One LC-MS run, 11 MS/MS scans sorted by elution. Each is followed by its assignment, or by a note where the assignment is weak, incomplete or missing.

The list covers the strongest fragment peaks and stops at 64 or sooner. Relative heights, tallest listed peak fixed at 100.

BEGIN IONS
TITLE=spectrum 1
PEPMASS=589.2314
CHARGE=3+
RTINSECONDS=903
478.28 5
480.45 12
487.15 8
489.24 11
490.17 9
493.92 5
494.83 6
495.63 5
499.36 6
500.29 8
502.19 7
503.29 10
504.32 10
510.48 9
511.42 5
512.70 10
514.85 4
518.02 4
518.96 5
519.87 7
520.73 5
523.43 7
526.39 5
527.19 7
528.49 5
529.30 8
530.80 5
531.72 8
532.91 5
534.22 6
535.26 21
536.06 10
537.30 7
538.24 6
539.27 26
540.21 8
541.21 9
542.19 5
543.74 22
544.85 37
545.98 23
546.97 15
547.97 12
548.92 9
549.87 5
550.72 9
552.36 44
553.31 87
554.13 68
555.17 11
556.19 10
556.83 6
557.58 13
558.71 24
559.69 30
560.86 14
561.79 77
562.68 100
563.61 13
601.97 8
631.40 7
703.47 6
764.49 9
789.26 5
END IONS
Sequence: THSTHPDDEDSGPY(ph)K
Probability correct: 65%
Other contenders: T(ph)HSTHPDDEDSGPYK 15%; THS(ph)THPDDEDSGPYK 5%
Protein: DNA-directed RNA polymerase II subunit RPB1 (POLR2A, P24928); Location: 605-619
Fragment annotation for the leading candidate: 553.31 (y9++), 764.49 (y13++)

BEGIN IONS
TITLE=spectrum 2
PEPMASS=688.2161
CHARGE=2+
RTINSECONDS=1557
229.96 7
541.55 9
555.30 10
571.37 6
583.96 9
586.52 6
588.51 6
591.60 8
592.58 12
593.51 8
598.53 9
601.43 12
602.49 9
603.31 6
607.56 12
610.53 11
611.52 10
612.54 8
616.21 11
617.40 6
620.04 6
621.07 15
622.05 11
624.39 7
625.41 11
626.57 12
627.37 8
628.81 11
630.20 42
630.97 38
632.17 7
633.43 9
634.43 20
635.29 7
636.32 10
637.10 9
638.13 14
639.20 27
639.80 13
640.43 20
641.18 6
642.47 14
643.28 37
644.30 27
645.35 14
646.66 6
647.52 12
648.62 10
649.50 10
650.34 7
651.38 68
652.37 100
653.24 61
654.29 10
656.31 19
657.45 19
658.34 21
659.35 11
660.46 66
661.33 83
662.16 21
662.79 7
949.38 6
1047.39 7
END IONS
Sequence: YM(ox)EDS(ph)TY(ph)YK
Probability correct: 25%
Other contenders: YM(ox)EDST(ph)Y(ph)YK 25%; YM(ox)EDSTY(ph)Y(ph)K 10%; YM(ox)EDS(ph)T(ph)YYK 10%
Fragment annotation for the leading candidate: 555.30 (b4), 624.39 (b5-H3PO4), 636.32 (y4-H2O), 639.20 (p-H3PO4++), 1047.39 (y7-H2O)

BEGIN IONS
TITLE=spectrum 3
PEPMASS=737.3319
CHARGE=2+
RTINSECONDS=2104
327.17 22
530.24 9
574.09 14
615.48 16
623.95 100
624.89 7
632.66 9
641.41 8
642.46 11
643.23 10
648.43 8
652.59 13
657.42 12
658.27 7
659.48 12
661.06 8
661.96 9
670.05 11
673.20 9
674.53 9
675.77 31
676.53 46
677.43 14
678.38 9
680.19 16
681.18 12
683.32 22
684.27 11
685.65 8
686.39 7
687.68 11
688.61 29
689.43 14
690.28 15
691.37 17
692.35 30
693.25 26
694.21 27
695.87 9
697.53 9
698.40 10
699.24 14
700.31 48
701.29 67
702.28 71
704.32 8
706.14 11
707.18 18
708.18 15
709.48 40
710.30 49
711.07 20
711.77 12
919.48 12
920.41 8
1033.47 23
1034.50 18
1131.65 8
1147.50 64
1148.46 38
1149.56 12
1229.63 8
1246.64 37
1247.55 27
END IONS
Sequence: NIVNNYS(ph)EAEIK
Probability correct: 50%
Other contenders: NIVNNY(ph)SEAEIK 45%
Protein: Epsin-2 (EPN2, O95208); Location: 12-23
Fragment annotation for the leading candidate: 327.17 (b3), 623.95 (y10++), 688.61 (p-H3PO4++), 700.31 (b6-H2O), 919.48 (y7), 920.41 (y7 isotope), 1033.47 (y8), 1034.50 (y8 isotope), 1147.50 (y9), 1148.46 (y9 isotope), 1229.63 (b11-H3PO4), 1246.64 (y10), 1247.55 (y10 isotope)

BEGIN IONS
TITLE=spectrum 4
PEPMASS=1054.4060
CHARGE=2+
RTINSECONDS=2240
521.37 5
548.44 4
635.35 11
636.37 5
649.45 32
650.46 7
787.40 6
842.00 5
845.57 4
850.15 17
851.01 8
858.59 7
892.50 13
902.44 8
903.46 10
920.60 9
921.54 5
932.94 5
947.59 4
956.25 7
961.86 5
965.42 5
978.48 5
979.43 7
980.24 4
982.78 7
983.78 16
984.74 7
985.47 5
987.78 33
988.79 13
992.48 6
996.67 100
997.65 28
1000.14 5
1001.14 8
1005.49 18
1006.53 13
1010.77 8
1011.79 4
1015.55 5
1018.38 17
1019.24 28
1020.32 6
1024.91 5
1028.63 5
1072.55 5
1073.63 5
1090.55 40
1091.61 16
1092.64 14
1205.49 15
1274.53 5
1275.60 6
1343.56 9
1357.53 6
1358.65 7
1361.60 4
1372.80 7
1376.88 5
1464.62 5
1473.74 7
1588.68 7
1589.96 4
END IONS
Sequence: YLQDDTS(ph)DPTY(ph)TSSLGGK
Probability correct: 40%
Other contenders: YLQDDT(ph)SDPTY(ph)TSSLGGK 25%; Y(ph)LQDDTSDPTY(ph)TSSLGGK 10%
Fragment annotation for the leading candidate: 548.44 (y6), 635.35 (b5), 636.37 (b5 isotope), 649.45 (y7), 650.46 (y7 isotope), 892.50 (y8), 903.46 (b7), 1005.49 (p-H3PO4++), 1018.38 (b8), 1072.55 (y10-H2O), 1090.55 (y10), 1091.61 (y10 isotope), 1205.49 (y11), 1274.53 (y12-H3PO4), 1361.60 (b11-H3PO4), 1473.74 (y13), 1588.68 (y14)

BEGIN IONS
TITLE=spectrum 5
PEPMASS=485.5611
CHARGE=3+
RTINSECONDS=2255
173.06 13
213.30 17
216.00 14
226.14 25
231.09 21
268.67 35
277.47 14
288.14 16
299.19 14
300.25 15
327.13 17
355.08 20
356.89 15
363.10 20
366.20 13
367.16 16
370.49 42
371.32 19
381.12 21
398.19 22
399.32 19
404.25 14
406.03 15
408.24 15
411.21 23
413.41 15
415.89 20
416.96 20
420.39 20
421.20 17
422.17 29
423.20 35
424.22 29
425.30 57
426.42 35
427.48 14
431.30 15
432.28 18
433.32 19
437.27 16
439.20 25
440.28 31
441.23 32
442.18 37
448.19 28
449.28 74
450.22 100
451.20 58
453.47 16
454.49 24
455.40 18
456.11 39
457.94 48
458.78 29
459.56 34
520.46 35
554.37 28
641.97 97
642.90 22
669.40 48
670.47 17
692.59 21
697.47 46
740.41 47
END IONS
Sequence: ATY(ph)LSVADEHLR
Probability correct: 70%
Other contenders: ATYLS(ph)VADEHLR 25%
Protein: Protein tweety homolog 2 (TTYH2, Q9BSA4); Location: 515-526
Fragment annotation for the leading candidate: 173.06 (b2), 288.14 (y2), 398.19 (b3-H2O), 420.39 (y7++), 425.30 (y3), 520.46 (y9++), 554.37 (y4), 641.97 (y10++), 669.40 (y5), 670.47 (y5 isotope), 692.59 (y11++), 740.41 (y6)

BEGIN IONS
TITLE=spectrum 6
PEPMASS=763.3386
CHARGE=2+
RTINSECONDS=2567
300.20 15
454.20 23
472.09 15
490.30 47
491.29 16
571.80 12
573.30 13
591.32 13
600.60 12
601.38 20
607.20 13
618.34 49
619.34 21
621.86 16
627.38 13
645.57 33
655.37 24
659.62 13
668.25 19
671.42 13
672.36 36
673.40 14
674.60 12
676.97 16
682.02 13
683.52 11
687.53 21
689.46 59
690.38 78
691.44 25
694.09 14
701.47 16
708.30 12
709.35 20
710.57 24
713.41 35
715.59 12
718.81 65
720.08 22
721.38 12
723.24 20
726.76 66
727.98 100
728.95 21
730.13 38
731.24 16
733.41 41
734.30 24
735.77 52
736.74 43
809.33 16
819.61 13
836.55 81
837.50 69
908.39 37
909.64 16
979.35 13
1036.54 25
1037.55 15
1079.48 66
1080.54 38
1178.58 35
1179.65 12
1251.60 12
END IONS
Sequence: FAEVY(ph)FAQSQQK
Probability correct: 99%
Modifications: phosphorylation on Y5; Chemical formula: C67H97N16O23P; Protein: Malectin (MLEC, Q14165); Location: 127-138
Fragment annotation: 490.30 (y4), 491.29 (y4 isotope), 601.38 (y5-NH3), 618.34 (y5), 619.34 (y5 isotope), 671.42 (y6-H2O), 672.36 (b5-H2O), 673.40 (b5-H2O isotope), 689.46 (y6), 690.38 (b5), 691.44 (b5 isotope), 836.55 (y7), 908.39 (b7), 1036.54 (b8), 1037.55 (b8 isotope), 1079.48 (y8), 1080.54 (y8 isotope), 1178.58 (y9), 1179.65 (y9 isotope), 1251.60 (b10)

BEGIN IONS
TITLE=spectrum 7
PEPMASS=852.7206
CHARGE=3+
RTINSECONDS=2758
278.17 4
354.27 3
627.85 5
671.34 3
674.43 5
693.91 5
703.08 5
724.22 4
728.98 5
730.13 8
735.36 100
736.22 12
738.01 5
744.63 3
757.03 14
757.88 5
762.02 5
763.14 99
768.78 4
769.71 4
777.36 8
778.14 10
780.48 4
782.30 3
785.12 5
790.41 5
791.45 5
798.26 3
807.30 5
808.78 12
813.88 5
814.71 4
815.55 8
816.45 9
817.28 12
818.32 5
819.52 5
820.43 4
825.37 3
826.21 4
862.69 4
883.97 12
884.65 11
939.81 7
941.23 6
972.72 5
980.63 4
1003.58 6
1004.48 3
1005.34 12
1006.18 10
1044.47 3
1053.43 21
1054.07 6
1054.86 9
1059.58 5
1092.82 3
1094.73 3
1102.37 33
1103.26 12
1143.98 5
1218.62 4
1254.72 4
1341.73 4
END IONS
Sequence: ATT(ph)PPNQGRPDSPVY(ph)ANLQELK
Probability correct: 75%
Other contenders: AT(ph)TPPNQGRPDSPVY(ph)ANLQELK 20%
Protein: Rho GTPase-activating protein 12 (ARHGAP12, Q8IWW6); Location: 229-250
Fragment annotation for the leading candidate: 354.27 (b3), 671.34 (y11++), 728.98 (y12++), 735.36 (y19+++), 763.14 (y20-H3PO4+++), 777.36 (y13++), 790.41 (b7), 815.55 (y7), 883.97 (y15++), 1003.58 (b9), 1004.48 (b9 isotope), 1005.34 (y17++), 1053.43 (y18++), 1102.37 (y19++), 1254.72 (y10), 1341.73 (y11)

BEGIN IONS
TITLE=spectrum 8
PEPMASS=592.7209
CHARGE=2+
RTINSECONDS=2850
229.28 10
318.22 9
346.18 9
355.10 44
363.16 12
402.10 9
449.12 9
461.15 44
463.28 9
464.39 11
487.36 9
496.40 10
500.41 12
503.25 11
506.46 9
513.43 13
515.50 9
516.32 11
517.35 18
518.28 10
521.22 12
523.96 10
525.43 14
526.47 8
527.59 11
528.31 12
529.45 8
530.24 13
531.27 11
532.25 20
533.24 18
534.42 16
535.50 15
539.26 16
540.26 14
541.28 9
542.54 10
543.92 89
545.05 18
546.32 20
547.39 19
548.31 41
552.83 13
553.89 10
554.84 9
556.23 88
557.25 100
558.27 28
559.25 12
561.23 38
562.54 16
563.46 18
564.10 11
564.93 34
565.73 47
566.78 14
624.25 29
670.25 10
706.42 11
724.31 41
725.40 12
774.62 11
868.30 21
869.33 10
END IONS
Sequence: TTNPFYNT(ph)M(ox)
Probability correct: 90%
Modifications: phosphorylation on T8 and oxidation on M9; Chemical formula: C48H70N11O20PS; Protein: Protein phosphatase Slingshot homolog 2 (SSH2, Q76I76); Location: 1415-1423
Fragment annotation: 363.16 (y3-H3PO4), 461.15 (y3), 543.92 (p-H3PO4++), 561.23 (b5), 624.25 (y4), 724.31 (b6), 725.40 (b6 isotope), 868.30 (y6), 869.33 (y6 isotope)

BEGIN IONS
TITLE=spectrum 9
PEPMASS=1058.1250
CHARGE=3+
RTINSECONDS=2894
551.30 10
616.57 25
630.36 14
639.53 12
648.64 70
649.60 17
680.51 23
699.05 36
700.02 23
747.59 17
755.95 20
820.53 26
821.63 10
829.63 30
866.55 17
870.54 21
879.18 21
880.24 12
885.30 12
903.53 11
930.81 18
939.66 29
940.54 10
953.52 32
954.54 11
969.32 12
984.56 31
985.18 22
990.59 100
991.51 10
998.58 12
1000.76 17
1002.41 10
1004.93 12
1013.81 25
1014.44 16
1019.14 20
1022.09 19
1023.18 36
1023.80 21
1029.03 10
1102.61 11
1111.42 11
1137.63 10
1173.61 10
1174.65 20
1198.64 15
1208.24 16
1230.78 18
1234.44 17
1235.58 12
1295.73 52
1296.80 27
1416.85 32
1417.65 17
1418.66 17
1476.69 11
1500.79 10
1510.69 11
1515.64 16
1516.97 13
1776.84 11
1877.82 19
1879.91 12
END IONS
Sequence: VS(ph)PSSTEADGELYVFNTPSGTSSVETQM(ox)R
Probability correct: 55%
Other contenders: VSPS(ph)STEADGELYVFNTPSGTSSVETQM(ox)R 15%; VSPSS(ph)TEADGELYVFNTPSGTSSVETQM(ox)R 10%; VSPSST(ph)EADGELYVFNTPSGTSSVETQM(ox)R 5%
Protein: GRB2-associated-binding protein 1 (GAB1, Q13480); Location: 273-301
Fragment annotation for the leading candidate: 551.30 (y4), 648.64 (y12++), 680.51 (y5), 699.05 (y13++), 755.95 (y14++), 829.63 (y15++), 866.55 (y7), 879.18 (y16++), 939.66 (b17++), 953.52 (y8), 1111.42 (y10), 1198.64 (y11), 1295.73 (y12), 1296.80 (y12 isotope), 1416.85 (b13), 1510.69 (y14), 1515.64 (b14), 1776.84 (b16), 1877.82 (b17)

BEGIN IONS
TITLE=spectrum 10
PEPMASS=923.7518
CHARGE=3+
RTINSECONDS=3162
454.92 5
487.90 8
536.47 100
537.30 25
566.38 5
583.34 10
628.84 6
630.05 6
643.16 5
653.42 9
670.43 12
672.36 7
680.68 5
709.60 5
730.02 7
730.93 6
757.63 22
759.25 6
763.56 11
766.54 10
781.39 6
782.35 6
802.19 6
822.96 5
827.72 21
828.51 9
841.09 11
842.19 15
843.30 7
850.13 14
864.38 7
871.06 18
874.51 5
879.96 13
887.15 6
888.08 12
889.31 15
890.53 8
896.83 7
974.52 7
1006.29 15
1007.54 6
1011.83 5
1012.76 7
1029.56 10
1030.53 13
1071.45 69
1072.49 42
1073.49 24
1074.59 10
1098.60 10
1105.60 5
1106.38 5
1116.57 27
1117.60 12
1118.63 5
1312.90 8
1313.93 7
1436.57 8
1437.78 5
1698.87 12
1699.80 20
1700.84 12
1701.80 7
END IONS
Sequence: (ac)-M(ox)NHIVQTFSPVNSGQPPNY(ph)EMLK
Probability correct: 90%
Modifications: acetylation on the N-terminus, oxidation on M1 and phosphorylation on Y19; Chemical formula: C118H182N31O40PS2; Protein: Interferon-induced transmembrane protein 2 (IFITM2, Q01629); Location: 1-23
Fragment annotation: 487.90 (y7++), 536.47 (y8++), 628.84 (y10++), 653.42 (b5), 672.36 (y11++), 757.63 (b13++), 763.56 (y5), 781.39 (b6), 822.96 (y21+++), 827.72 (y14++), 841.09 (b15-H2O++), 850.13 (b15++), 864.38 (b7-H2O), 871.06 (y15++), 974.52 (y7), 1029.56 (b8), 1071.45 (y8), 1072.49 (y8 isotope), 1098.60 (b9-H2O), 1116.57 (b9), 1117.60 (b9 isotope), 1698.87 (b15)

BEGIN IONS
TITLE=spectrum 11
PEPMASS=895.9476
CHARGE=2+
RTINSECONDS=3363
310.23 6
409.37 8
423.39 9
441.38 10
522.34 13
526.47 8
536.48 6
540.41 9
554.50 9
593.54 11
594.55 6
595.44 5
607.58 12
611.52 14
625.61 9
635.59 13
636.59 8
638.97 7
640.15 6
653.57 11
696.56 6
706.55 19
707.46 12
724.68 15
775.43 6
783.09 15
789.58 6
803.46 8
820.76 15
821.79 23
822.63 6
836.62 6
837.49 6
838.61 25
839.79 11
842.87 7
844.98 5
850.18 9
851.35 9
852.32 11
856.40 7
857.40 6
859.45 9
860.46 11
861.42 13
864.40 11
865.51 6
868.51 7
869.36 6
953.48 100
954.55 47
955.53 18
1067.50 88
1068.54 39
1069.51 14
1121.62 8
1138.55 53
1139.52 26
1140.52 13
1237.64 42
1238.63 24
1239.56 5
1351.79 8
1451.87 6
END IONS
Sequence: ILLTLVANPY(ph)SYTDK
Probability correct: 70%
Other contenders: ILLTLVANPYS(ph)YTDK 15%; ILLTLVANPYSY(ph)TDK 10%
Protein: Nucleolar pre-ribosomal-associated protein 1 (URB1, O60287); Location: 703-717
Fragment annotation for the leading candidate: 423.39 (b4-H2O), 441.38 (b4), 536.48 (b5-H2O), 554.50 (b5), 625.61 (a6), 635.59 (b6-H2O), 653.57 (b6), 696.56 (a7), 706.55 (b7-H2O), 724.68 (b7), 783.09 (y13++), 838.61 (b8), 839.79 (b8 isotope), 856.40 (y6), 953.48 (y7), 954.55 (y7 isotope), 1067.50 (y8), 1068.54 (y8 isotope), 1121.62 (y9-NH3), 1138.55 (y9), 1139.52 (y9 isotope), 1237.64 (y10), 1238.63 (y10 isotope), 1451.87 (y12)

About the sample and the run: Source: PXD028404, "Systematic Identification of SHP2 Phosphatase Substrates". Origin (species): Homo sapiens. The study identifies direct substrates of the tyrosine phosphatase SHP2 (PTPN11) by combining three phosphoproteomic experiments in SHP2-knockout HEK293 cells re-expressing wild-type or substrate-trapping (C459S/D425A) SHP2 after EGF stimulation. The experiments are pull-down of the trapping mutant complex, global phosphotyrosine profiling, and an in vitro dephosphorylation assay of vanadate-released trapped substrates. DOK1 pull-downs were used for validation. Recorded for this sample: strain: HEK293 SHP2 knockout; material: cells; genotype: SHP2 C459S/D425A substrate-trapping mutant; treatment: EGF; extract: global, PT66 phosphotyrosine antibody and PolyMAC enrichment. The proteins had been digested by trypsin. Fragment spectra were generated by CID and measured on LTQ Orbitrap Velos. Fragment tolerance: 0.5 m/z.